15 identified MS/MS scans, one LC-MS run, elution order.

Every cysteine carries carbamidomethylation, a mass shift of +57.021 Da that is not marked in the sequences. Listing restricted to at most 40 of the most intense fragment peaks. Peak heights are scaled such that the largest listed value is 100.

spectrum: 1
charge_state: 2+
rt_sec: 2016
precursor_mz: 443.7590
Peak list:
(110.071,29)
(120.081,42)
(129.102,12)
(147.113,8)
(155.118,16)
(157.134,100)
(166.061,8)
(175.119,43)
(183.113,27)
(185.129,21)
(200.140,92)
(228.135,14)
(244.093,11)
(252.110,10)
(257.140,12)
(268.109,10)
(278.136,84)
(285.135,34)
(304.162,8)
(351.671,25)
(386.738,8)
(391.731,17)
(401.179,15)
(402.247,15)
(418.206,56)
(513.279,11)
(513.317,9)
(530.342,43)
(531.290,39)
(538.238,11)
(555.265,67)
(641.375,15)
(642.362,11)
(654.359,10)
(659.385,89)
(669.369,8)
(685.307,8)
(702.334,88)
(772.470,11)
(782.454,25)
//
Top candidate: NLENIRK
Confidence: very likely
Monoisotopic mass: 885.5032 Da | Explained intensity: 28% | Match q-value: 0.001
Matched peaks: y1-H2O 129.102, y1 147.113, a2 200.140, b2 228.135, y6++ 386.738, int(ENIR) 513.279, y4-NH3 513.317, y4 530.342, y5-H2O 641.375, y5-NH3 642.362, y5 659.385, y6 772.470

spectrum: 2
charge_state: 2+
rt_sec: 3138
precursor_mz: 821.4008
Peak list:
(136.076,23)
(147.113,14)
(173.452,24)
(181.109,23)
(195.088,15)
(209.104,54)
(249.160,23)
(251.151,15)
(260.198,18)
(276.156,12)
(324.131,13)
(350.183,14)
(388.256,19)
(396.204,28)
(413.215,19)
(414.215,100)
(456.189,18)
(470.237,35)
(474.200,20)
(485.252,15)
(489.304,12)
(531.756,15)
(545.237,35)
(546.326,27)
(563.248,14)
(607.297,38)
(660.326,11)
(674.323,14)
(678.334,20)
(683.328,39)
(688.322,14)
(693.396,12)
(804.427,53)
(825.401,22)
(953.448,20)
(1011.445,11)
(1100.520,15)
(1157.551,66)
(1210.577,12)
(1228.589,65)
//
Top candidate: YLHAGFQFAHGHEK
Confidence: near certain
Monoisotopic mass: 1640.7848 Da | Explained intensity: 68% | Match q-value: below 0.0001
Matched peaks: immonium Y 136.076, y1 147.113, int(HA-CO) 181.109, int(HG) 195.088, int(HA) 209.104, a2 249.160, int(LH) 251.151, y2 276.156, int(GHE) 324.131, b3-H2O 396.204, y3 413.215, b3 414.215, y4 470.237, b4 485.252, y5 607.297, y6-H2O 660.326, y12-H2O++ 674.323, y6 678.334, y12++ 683.328, y7 825.401, y9 1100.520, y10 1157.551, y11-H2O 1210.577, y11 1228.589

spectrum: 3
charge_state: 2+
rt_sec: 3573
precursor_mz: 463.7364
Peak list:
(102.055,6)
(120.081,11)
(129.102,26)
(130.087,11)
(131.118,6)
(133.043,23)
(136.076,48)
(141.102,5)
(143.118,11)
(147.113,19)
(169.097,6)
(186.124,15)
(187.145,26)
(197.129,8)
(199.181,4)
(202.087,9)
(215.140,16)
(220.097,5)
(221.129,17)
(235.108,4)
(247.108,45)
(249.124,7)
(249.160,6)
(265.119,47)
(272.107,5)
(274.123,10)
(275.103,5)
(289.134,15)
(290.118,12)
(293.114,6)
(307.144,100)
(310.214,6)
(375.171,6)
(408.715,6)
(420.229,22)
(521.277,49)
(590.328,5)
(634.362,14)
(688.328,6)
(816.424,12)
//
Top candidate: EYITLCK
Confidence: near certain
Monoisotopic mass: 925.4579 Da | Explained intensity: 71% | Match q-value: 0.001
Matched peaks: a1 102.055, y1-H2O 129.102, y1-NH3 130.087, immonium C(cam) 133.043, immonium Y 136.076, y1 147.113, int(IT-CO) 187.145, int(IT-H2O) 197.129, int(IT) 215.140, a2 265.119, int(LC) 274.123, b2-H2O 275.103, y2-H2O 289.134, y2-NH3 290.118, b2 293.114, y2 307.144, int(TLC) 375.171, y3 420.229, y4 521.277, y5 634.362

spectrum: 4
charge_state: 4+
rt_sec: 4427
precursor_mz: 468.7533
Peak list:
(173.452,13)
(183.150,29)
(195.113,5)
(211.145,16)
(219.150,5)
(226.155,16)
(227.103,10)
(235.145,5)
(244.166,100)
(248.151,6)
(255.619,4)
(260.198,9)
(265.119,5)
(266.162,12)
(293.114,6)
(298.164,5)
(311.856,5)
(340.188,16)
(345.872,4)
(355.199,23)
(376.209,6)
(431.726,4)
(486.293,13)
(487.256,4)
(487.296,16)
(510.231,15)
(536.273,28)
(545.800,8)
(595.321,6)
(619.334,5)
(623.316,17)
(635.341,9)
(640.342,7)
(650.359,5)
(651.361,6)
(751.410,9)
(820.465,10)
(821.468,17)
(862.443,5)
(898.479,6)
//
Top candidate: HKEDIKPLEFVYEPK
Confidence: near certain
Monoisotopic mass: 1870.9829 Da | Explained intensity: 71% | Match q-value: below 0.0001
Matched peaks: int(PL-CO) 183.150, int(PL) 211.145, y2-H2O 226.155, int(EP) 227.103, y2 244.166, b2-H2O 248.151, b4++ 255.619, int(YE-CO) 265.119, b2 266.162, int(YE) 293.114, int(PLE) 340.188, y3-H2O 355.199, b6++ 376.209, int(PLEF) 487.256, b4 510.231, y4 536.273, b9++ 545.800, a5 595.321, b10++ 619.334, b5 623.316, y5 635.341, b6 751.410

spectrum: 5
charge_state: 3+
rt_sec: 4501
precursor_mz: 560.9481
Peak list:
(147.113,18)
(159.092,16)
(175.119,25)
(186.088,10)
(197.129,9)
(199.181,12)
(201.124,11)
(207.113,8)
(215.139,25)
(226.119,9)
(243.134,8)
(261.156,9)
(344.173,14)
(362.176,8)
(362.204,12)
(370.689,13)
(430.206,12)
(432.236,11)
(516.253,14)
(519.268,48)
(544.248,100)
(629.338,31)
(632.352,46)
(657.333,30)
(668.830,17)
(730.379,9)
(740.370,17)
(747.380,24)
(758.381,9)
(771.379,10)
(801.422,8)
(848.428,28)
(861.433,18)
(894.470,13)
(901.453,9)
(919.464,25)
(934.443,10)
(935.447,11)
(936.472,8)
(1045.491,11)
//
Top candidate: VCDKLEGFEQLTNK
Confidence: very likely
Monoisotopic mass: 1679.8189 Da | Explained intensity: 12% | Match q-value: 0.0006
Matched peaks: y1 147.113, y2 261.156, y3 362.204, y7-H2O 861.433, y8-NH3 919.464, y8 936.472
Likely co-fragmented peptide: RDASNLTATDISAWR (3+), giving y1 175.119, b4 430.206, y3 432.236, y4 519.268, b5 544.248, y5 632.352, b6 657.333, y6 747.380, b7 758.381, y7 848.428, b10 1045.491

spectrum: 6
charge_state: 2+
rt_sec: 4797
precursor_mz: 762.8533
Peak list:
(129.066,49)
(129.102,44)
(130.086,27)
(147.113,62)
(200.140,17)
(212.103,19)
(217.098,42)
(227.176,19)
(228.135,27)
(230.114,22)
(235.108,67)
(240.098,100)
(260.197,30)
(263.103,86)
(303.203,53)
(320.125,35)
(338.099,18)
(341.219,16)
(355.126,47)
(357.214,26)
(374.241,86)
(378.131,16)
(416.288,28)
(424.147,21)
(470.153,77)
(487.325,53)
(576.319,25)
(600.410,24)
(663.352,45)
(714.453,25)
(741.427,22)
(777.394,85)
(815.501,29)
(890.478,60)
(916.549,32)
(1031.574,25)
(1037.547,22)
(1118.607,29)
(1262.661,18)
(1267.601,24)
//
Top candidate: EQDDFLNSCIGVK
Confidence: near certain
Monoisotopic mass: 1523.6926 Da | Explained intensity: 50% | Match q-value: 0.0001
Matched peaks: y1-H2O 129.102, y1-NH3 130.086, y1 147.113, int(LN-CO) 200.140, int(LN) 228.135, a2 230.114, b2-H2O 240.098, y3 303.203, b3-H2O 355.126, int(DDF) 378.131, y4 416.288, b4-H2O 470.153, y5 576.319, y6 663.352, y7 777.394, y8 890.478, y9 1037.547, y11 1267.601
Likely co-fragmented peptide: FDGSSDTTNLINLK (2+), giving y2 260.197, b2 263.103, b3 320.125, y3 374.241, y4 487.325, y5 600.410, y6 714.453, y7 815.501, y8 916.549, y9 1031.574, y10 1118.607, y12 1262.661

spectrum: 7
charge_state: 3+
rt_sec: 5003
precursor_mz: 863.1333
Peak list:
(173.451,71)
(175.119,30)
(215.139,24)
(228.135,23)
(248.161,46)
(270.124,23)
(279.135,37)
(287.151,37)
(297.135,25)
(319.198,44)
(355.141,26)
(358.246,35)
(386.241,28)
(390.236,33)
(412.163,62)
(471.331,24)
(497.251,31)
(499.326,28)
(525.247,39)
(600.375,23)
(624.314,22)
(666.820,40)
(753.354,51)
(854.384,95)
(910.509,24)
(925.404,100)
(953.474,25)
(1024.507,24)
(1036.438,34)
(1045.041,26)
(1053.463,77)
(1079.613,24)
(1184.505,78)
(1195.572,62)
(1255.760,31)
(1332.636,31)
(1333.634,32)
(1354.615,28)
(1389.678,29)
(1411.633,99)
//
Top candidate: KGSIITLSSVVGLHGNAGQTNYAATK
Confidence: very likely
Monoisotopic mass: 2586.3766 Da | Explained intensity: 34% | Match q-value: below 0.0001
Matched peaks: y2 248.161, y3 319.198, a4 358.246, b4 386.241, y4 390.236, a5 471.331, b5 499.326, b6 600.375, y13++ 666.820, b19++ 910.509, y9 953.474, y10 1024.507, y21++ 1045.041, y12 1195.572, b13 1255.760, y13 1332.636, y13 isotope 1333.634

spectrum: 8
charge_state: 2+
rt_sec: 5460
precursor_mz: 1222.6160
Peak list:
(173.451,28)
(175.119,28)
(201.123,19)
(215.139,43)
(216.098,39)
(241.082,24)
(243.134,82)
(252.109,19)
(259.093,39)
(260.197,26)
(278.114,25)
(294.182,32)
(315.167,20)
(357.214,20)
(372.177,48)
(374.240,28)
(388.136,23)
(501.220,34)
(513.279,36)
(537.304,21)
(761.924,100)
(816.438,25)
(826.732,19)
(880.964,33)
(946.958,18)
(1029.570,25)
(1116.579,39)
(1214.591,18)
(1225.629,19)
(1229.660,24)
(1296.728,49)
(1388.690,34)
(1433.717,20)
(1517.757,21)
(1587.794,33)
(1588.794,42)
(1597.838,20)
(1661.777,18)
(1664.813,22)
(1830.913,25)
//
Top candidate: IEEELGSVAQYNGRDVFYNIK
Confidence: very likely
Monoisotopic mass: 2443.2020 Da | Explained intensity: 42% | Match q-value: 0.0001
Matched peaks: a2 215.139, b2 243.134, y2 260.197, int(GSVA) 315.167, y3-NH3 357.214, b3 372.177, y3 374.240, int(EEE) 388.136, b4 501.220, y4 537.304, y10 1225.629, y11 1388.690, y13 1587.794, y13 isotope 1588.794, b15 1661.777, y16 1830.913

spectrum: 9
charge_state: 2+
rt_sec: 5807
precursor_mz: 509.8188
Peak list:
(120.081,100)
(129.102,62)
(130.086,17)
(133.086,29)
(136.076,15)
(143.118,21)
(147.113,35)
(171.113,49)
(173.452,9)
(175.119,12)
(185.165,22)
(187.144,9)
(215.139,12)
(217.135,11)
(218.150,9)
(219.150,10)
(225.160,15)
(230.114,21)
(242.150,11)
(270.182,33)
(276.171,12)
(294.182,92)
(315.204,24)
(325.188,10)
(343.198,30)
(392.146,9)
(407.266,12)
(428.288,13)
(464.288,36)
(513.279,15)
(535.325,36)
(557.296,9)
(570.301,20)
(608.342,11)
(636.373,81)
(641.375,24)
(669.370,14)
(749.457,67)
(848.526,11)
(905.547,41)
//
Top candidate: LGVLTAGIFK
Confidence: near certain
Monoisotopic mass: 1017.6223 Da | Explained intensity: 74% | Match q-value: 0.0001
Matched peaks: immonium F 120.081, y1-H2O 129.102, y1-NH3 130.086, a2 143.118, y1 147.113, b2 171.113, int(LT-CO) 187.144, int(LT) 215.139, int(TAG) 230.114, int(AGI) 242.150, b3 270.182, y2-H2O 276.171, y2 294.182, int(LTAG) 343.198, y3 407.266, y4 464.288, y5 535.325, y6 636.373, y7 749.457, y8 848.526, y9 905.547

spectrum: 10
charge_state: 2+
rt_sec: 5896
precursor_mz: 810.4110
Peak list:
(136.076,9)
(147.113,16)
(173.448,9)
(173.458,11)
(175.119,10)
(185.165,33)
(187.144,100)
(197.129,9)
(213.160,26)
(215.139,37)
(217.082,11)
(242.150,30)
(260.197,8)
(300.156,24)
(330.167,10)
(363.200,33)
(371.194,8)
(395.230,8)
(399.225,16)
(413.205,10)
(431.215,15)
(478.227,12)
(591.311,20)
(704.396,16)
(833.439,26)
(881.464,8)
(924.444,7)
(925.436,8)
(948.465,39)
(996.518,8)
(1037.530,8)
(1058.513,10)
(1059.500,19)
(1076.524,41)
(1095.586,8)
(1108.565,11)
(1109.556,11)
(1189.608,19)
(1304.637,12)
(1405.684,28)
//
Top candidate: TITDIQDEILDSTR
Confidence: near certain
Monoisotopic mass: 1618.8050 Da | Explained intensity: 68% | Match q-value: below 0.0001
Matched peaks: y1 175.119, a2 187.144, b2-H2O 197.129, b2 215.139, int(TD) 217.082, int(IQ) 242.150, int(ITD) 330.167, y3 363.200, b4-H2O 413.205, b4 431.215, y4 478.227, y5 591.311, y6 704.396, y7 833.439, y8 948.465, y9-H2O 1058.513, y9-NH3 1059.500, y9 1076.524, y10 1189.608, y11 1304.637, y12 1405.684
Likely co-fragmented peptide: VLADIALNNATEFTK (2+), giving y1 147.113, b2 213.160, y3 395.230, b4 399.225, y8 924.444, y9 1037.530, y10 1108.565

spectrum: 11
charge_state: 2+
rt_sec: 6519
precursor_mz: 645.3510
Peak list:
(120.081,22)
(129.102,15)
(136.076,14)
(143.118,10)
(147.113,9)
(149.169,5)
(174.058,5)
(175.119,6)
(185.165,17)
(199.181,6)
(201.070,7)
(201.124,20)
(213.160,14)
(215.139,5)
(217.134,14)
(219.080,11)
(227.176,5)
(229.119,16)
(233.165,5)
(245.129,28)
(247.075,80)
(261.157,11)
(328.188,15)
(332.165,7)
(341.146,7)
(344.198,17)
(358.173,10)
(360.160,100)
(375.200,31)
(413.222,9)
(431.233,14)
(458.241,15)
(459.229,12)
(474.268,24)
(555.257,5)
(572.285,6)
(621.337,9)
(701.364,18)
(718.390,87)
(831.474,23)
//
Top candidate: MDLVIPFVNNK
Confidence: near certain
Monoisotopic mass: 1288.6849 Da | Explained intensity: 88% | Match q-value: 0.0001
Matched peaks: immonium F 120.081, y1-H2O 129.102, y1 147.113, int(LV-CO) 185.165, int(DL-CO) 201.124, int(LV) 213.160, int(PF-CO) 217.134, a2 219.080, int(DL) 229.119, int(PF) 245.129, b2 247.075, y2 261.157, int(DLV) 328.188, a3 332.165, int(PFV) 344.198, y3-NH3 358.173, b3 360.160, y3 375.200, a4 431.233, int(PFVN) 458.241, b4 459.229, y4 474.268, int(PFVNN) 572.285, y5 621.337, y6-NH3 701.364, y6 718.390, y7 831.474

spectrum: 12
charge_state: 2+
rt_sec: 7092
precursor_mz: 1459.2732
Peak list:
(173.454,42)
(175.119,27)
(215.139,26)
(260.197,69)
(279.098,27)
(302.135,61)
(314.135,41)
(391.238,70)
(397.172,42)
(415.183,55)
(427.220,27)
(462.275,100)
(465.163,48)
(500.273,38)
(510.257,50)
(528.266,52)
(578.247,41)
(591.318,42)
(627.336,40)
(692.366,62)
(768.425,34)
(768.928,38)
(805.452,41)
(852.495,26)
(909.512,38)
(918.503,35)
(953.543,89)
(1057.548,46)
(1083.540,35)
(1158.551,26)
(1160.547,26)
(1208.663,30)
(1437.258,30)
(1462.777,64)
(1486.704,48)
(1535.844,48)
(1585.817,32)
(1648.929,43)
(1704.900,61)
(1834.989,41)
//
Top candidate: TPDTIVAVRPLSEGVIADYDITEAMIK
Confidence: near certain
Monoisotopic mass: 2916.5154 Da | Explained intensity: 68% | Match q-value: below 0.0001
Matched peaks: int(TI) 215.139, y2 260.197, int(DY) 279.098, int(TEA) 302.135, b3 314.135, y3 391.238, b4-H2O 397.172, b4 415.183, int(PDTI) 427.220, y4 462.275, int(ADYD) 465.163, a5 500.273, b5-H2O 510.257, b5 528.266, y5 591.318, b6 627.336, y6 692.366, b15++ 768.425, b15++ isotope 768.928, y7 805.452, b9 953.543, y9 1083.540, b15 1535.844, b16 1648.929, b18 1834.989

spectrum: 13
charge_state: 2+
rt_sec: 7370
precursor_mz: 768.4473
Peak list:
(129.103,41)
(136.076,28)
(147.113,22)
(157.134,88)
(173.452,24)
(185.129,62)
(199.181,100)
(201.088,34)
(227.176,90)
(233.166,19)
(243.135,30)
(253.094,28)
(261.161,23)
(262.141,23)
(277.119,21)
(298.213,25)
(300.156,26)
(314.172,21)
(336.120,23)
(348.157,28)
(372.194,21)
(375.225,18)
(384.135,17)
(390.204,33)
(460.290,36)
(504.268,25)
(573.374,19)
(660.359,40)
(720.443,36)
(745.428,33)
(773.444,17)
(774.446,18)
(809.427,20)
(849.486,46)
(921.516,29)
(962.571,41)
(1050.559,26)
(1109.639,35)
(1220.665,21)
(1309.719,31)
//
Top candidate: LLAEFLEFINAKK
Confidence: near certain
Monoisotopic mass: 1534.8759 Da | Explained intensity: 49% | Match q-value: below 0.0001
Matched peaks: y1-H2O 129.103, y1 147.113, a2 199.181, b2 227.176, b3 298.213, int(LAE) 314.172, int(AEF) 348.157, int(EFL-H2O) 372.194, int(EFL) 390.204, y4 460.290, y5 573.374, y6 720.443, y7 849.486, y8 962.571, y9 1109.639, y10-H2O 1220.665, y11 1309.719

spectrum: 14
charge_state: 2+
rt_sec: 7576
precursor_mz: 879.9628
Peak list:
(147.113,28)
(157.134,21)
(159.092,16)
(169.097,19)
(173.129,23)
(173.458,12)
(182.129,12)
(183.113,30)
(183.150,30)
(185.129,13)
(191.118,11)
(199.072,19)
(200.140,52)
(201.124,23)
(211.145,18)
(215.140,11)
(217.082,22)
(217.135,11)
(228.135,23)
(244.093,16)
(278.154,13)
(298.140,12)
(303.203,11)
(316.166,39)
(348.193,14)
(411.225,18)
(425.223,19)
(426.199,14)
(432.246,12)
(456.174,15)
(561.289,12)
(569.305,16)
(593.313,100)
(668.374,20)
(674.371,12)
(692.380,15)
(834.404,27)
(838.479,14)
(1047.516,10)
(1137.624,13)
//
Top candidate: QVSEISIFYVPAFMK
Confidence: very likely
Monoisotopic mass: 1757.9062 Da | Explained intensity: 40% | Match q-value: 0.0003
Matched peaks: y1 147.113, a2 200.140, b2 228.135, y2 278.154, b3-NH3 298.140, int(PAF) 316.166, int(SIF) 348.193, y3 425.223, b4-H2O 426.199, y5 593.313, y6 692.380

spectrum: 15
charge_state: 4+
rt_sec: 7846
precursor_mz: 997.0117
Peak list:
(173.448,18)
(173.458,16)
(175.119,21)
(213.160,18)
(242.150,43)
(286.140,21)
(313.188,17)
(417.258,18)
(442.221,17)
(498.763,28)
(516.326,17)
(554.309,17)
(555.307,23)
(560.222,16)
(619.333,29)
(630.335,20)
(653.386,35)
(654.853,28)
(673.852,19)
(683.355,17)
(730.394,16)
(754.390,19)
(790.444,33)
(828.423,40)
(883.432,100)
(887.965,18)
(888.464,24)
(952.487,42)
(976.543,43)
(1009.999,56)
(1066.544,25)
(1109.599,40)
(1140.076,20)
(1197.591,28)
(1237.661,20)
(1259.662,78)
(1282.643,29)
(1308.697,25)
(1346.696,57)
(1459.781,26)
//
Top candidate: IGHFVEAEILQAIGIDFIDESEVLSPADSVHHVNKR
Confidence: very likely
Monoisotopic mass: 3984.0381 Da | Explained intensity: 92% | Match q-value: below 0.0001
Matched peaks: y1 175.119, int(VL) 213.160, int(LQ) 242.150, int(GID) 286.140, int(LQA) 313.188, y3 417.258, b8++ 442.221, b9++ 498.763, y4 516.326, b5 554.309, b10++ 555.307, b11++ 619.333, y11++ 630.335, y5 653.386, b12++ 654.853, y12++ 673.852, b6 683.355, y13++ 730.394, b7 754.390, y6 790.444, b8 883.432, y16++ 887.965, y16++ isotope 888.464, y17++ 952.487, y8 976.543, y18++ 1009.999, y19++ 1066.544, b10 1109.599, y20++ 1140.076, y21++ 1197.591, b11 1237.661, y11 1259.662, y23++ 1282.643, b12 1308.697, y12 1346.696, y13 1459.781

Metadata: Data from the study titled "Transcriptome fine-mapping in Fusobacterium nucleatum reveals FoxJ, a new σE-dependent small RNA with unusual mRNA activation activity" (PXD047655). Material from Fusobacterium nucleatum subsp. nucleatum ATCC 23726 was analysed. Sample conditions: strain: ATCC 23726; material: cells; genome: NZ_CP028109.1. Digestion protease: trypsin. Spectra from Orbitrap Fusion, fragmentation method HCD.